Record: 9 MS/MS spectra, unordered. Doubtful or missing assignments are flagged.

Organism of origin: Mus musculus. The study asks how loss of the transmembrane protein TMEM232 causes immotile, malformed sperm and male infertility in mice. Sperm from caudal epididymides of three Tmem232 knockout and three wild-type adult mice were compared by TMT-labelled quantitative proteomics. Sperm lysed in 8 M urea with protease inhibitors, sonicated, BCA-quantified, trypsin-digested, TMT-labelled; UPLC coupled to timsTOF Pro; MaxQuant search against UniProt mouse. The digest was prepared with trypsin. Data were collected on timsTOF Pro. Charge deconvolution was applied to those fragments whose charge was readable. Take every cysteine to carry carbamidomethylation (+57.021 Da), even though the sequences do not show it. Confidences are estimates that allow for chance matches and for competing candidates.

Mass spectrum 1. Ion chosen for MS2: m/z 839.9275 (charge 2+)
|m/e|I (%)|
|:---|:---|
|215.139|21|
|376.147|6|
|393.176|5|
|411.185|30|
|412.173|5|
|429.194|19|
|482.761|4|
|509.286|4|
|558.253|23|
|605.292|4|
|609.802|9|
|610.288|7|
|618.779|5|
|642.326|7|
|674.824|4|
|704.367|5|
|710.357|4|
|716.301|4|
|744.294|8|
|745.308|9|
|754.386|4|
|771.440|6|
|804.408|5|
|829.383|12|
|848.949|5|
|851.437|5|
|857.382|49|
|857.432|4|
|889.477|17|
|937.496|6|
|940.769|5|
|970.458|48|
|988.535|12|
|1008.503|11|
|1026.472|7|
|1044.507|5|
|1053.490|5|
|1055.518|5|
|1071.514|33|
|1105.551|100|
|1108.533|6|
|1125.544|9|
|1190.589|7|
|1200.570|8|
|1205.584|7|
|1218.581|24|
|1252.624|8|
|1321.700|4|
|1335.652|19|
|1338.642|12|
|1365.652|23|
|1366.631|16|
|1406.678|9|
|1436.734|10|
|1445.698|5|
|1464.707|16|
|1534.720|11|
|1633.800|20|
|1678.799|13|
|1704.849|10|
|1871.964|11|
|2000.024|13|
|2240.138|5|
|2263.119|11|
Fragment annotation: 215.139 -> y2, 429.194 -> b7 2+, 716.301 -> a6, 744.294 -> b6, 829.383 -> a7, 857.382 -> b7, 970.458 -> b8, 1071.514 -> b9, 1190.589 -> a10, 1200.570 -> b10-H2O, 1218.581 -> b10, 1365.652 -> b11, 1464.707 -> b12
Sequences that fit:
#1 YAQDEHLITFFVPV	near certain, 99%
Share of listed intensity explained: 34%; Source protein: U5 small nuclear ribonucleoprotein 200 kDa helicase (Snrnp200, Q6P4T2); Position in protein: 1245-1258; Taxon: Mus musculus

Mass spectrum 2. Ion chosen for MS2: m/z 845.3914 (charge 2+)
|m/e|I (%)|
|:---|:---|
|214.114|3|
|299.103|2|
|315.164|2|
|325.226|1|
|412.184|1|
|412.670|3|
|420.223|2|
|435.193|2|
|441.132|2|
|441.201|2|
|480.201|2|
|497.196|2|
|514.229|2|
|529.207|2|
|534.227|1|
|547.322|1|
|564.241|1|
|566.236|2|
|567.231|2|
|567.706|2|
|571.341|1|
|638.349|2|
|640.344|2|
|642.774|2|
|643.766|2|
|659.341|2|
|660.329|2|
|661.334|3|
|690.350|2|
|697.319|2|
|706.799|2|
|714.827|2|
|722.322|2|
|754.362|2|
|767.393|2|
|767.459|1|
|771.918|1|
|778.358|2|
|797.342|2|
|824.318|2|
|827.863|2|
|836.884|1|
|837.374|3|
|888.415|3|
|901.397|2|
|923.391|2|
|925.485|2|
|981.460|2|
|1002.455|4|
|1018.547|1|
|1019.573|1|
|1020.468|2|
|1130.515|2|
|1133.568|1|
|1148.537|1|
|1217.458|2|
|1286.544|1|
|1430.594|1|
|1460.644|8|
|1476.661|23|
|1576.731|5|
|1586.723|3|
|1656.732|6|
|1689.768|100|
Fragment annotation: 564.241 -> b5, 638.349 -> y6, 767.393 -> y7, 824.318 -> b7, 836.884 -> prec-NH3 2+, 923.391 -> b8, 1286.544 -> b11, 1430.594 -> b13, 1476.661 -> y13, 1689.768 -> prec
Sequences that fit:
#1 NVQAEEMVEFSSGLK with a sodium ion in place of a proton (+21.982 Da) (unlocalised)	toss-up, 40%

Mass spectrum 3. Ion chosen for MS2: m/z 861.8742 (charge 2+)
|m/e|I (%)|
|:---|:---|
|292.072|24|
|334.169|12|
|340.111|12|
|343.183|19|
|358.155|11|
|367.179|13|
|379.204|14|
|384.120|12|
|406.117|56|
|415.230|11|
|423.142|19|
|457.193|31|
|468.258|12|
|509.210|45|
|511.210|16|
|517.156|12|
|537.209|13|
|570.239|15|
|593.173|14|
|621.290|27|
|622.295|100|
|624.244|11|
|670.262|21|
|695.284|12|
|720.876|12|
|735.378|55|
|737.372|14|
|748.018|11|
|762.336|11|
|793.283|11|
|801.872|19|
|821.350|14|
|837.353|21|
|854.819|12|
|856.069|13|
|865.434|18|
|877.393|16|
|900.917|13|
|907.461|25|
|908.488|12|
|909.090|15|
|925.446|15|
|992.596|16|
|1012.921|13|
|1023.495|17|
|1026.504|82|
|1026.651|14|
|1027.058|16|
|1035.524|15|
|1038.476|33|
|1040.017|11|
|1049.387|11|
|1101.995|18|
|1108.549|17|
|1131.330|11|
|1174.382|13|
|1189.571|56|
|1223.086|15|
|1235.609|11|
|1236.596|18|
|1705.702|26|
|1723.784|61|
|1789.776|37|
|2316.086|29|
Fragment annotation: 406.117 -> b3, 509.210 -> y4, 517.156 -> b4-NH3, 537.209 -> int(MNQY), 622.295 -> y5, 735.378 -> y6, 1026.504 -> y8, 1189.571 -> y9
Sequences that fit:
#1 CMNQYYQILSSCR	near certain, 99%
Share of listed intensity explained: 30%; Source protein: Carnitine O-acetyltransferase (Crat, P47934); Position in protein: 169-181; Taxon: Mus musculus

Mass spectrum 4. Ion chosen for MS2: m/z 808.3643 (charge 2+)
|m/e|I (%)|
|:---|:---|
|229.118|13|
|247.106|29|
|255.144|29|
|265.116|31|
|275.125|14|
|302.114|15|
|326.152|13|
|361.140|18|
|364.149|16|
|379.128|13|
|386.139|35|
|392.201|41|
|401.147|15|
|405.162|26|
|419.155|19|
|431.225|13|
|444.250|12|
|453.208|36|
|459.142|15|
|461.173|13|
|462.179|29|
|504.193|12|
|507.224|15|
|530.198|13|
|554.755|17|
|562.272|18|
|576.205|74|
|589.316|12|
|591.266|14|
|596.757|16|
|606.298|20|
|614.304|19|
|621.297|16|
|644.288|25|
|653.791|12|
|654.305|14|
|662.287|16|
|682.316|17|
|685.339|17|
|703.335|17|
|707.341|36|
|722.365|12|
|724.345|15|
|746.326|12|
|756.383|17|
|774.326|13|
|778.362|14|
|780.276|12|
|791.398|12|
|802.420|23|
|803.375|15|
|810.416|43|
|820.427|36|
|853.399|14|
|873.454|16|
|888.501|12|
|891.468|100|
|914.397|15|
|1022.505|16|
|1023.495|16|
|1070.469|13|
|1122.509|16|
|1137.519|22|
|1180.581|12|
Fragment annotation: 255.144 -> y2, 265.116 -> a2, 392.201 -> y3, 453.208 -> int(TVDH), 461.173 -> b3-H2O, 507.224 -> y4, 576.205 -> b4-H2O, 606.298 -> y5, 707.341 -> y6, 802.420 -> y7-H2O, 820.427 -> y7, 873.454 -> y8-H2O, 891.468 -> y8, 1022.505 -> y9, 1137.519 -> y10
Sequences that fit:
#1 EYWDMALTVDHHV	near certain, 99%
Share of listed intensity explained: 38%; Source protein: Calicin (Ccin, Q8CDE2); Position in protein: 26-38; Taxon: Mus musculus

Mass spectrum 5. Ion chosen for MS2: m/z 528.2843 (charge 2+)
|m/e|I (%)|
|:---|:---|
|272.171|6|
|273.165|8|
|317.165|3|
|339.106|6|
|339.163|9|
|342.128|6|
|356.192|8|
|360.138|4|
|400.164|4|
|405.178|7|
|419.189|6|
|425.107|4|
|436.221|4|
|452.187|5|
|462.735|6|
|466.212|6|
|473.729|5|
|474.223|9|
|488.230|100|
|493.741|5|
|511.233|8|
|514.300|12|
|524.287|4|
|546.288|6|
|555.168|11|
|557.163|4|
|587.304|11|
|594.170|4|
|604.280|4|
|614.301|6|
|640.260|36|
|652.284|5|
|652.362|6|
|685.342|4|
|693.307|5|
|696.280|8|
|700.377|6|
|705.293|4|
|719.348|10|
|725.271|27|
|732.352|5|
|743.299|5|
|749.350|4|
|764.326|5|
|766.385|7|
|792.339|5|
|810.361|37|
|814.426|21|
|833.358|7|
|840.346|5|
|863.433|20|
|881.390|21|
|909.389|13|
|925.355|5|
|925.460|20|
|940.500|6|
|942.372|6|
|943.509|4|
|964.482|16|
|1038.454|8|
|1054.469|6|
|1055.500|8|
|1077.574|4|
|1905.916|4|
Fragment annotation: 339.163 -> b3-NH3, 342.128 -> int(PED), 356.192 -> b3, 462.735 -> y8-H2O 2+, 488.230 -> y4, 587.304 -> y5, 700.377 -> y6, 814.426 -> y7, 925.460 -> y8-NH3
Sequences that fit:
#1 IQNLVPEDK	near certain, 98%
Share of listed intensity explained: 30%; Source protein: L-lactate dehydrogenase C chain (Ldhc, P00342); Position in protein: 9-17; Taxon: Mus musculus

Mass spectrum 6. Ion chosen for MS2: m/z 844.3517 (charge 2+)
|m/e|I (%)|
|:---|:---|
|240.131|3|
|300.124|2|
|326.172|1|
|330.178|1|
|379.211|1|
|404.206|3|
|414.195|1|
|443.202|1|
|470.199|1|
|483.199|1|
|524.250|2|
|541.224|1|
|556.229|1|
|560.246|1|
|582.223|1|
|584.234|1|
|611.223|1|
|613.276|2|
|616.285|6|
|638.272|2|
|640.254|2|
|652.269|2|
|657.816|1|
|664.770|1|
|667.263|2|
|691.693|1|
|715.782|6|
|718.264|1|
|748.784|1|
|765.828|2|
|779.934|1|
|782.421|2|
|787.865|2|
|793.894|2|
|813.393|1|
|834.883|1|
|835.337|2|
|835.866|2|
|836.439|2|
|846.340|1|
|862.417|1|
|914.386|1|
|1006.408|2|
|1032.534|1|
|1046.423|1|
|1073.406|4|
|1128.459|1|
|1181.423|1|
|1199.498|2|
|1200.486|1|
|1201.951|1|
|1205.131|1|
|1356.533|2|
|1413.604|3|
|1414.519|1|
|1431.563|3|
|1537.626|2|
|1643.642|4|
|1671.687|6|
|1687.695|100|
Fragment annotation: 240.131 -> b3-H2O, 541.224 -> y5, 556.229 -> y10-NH3 2+, 560.246 -> b6, 638.272 -> y6, 715.782 -> y13 2+, 835.337 -> prec-H2O 2+, 1128.459 -> y10, 1199.498 -> y11, 1687.695 -> prec
Sequences that fit:
#1 GTVCAANDFNPDADAK and a sodium ion in place of a proton (+21.982 Da), position not fixed by the fragments	toss-up, 40%

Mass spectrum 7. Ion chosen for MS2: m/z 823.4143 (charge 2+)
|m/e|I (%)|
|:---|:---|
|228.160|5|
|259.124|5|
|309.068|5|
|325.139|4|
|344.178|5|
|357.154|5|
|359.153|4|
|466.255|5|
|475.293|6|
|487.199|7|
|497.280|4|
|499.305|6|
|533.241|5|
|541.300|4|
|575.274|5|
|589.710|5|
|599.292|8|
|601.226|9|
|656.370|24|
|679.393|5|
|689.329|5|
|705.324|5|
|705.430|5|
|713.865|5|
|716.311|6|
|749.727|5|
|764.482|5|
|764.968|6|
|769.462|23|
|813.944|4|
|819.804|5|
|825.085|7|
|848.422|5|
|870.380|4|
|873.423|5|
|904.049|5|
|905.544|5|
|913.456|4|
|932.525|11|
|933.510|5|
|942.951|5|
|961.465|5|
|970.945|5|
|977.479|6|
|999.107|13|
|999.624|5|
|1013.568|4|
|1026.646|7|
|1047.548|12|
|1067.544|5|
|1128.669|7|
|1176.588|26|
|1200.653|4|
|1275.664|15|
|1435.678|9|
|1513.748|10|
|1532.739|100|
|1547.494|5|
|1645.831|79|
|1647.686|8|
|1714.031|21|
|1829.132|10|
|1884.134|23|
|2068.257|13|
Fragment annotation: 599.292 -> b5, 601.226 -> int(PCVED), 656.370 -> y6, 769.462 -> y7, 932.525 -> y8, 1047.548 -> y9, 1176.588 -> y10, 1275.664 -> y11, 1435.678 -> y12, 1532.739 -> y13, 1645.831 -> prec
Sequences that fit:
#1 LPCVEDYLSAILN(-17.03)R	likely, 70%

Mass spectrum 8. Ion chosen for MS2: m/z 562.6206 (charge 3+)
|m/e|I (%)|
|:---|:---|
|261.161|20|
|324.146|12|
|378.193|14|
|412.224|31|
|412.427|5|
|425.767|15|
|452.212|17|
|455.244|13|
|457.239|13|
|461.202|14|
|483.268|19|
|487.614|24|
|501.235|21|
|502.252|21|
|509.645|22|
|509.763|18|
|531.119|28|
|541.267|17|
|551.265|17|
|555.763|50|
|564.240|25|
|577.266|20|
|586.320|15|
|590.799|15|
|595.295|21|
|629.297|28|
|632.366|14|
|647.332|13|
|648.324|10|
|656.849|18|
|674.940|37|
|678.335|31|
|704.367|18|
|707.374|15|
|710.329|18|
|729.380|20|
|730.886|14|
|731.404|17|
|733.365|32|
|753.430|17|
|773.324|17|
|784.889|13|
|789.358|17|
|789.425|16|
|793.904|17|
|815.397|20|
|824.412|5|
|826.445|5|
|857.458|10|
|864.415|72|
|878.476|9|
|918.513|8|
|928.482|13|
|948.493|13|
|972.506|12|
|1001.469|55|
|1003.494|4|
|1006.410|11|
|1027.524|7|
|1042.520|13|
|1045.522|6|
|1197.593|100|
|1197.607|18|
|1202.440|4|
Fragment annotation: 461.202 -> int(HWH), 501.235 -> y9 2+, 541.267 -> y6, 586.320 -> b5, 678.335 -> y7, 729.380 -> y13 2+, 784.889 -> y14-H2O 2+, 793.904 -> y14 2+, 864.415 -> y8, 1001.469 -> y9, 1197.593 -> y11
Sequences that fit:
#1 VEFLPVHWHSALGGH	near certain, 99%
Share of listed intensity explained: 30%; Source protein: SEC23-interacting protein (Sec23ip, Q6NZC7); Position in protein: 491-505; Taxon: Mus musculus

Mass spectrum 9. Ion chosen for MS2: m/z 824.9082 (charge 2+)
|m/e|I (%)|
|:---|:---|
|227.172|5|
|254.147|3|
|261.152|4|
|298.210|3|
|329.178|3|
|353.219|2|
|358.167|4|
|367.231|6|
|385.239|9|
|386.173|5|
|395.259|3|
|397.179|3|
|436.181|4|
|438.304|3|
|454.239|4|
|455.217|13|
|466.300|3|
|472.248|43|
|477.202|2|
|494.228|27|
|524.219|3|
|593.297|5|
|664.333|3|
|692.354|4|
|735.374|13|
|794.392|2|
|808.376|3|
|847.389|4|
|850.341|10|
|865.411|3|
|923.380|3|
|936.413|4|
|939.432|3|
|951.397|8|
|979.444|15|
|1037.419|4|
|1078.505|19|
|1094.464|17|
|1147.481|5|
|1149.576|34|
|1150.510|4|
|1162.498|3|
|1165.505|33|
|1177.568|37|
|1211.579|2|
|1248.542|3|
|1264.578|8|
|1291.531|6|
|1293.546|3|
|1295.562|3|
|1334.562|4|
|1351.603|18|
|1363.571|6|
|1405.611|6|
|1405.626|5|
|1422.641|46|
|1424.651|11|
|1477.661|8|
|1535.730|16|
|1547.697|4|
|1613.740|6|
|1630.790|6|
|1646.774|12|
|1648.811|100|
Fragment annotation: 227.172 -> b2, 261.152 -> y2, 298.210 -> b3, 329.178 -> int(ASVA), 358.167 -> y3-NH3, 367.231 -> b4-H2O, 385.239 -> b4, 454.239 -> y4-H2O, 455.217 -> y4-NH3, 466.300 -> b5-H2O, 472.248 -> y4, 847.389 -> y8-NH3, 936.413 -> b9, 979.444 -> y9, 1078.505 -> b11, 1094.464 -> y10, 1147.481 -> y11-H2O, 1149.576 -> a12, 1165.505 -> y11, 1177.568 -> b12, 1264.578 -> y12, 1334.562 -> y13-NH3, 1351.603 -> y13, 1405.626 -> y14-NH3, 1422.641 -> y14, 1535.730 -> y15, 1648.811 -> prec
Sequences that fit:
#1 LIASVADDEAAVPNNK and a sodium ion in place of a proton (+21.982 Da), position not fixed by the fragments	very likely, 90%
Source protein: L-lactate dehydrogenase B chain (Ldhb, P16125); Position in protein: 8-23; Taxon: Mus musculus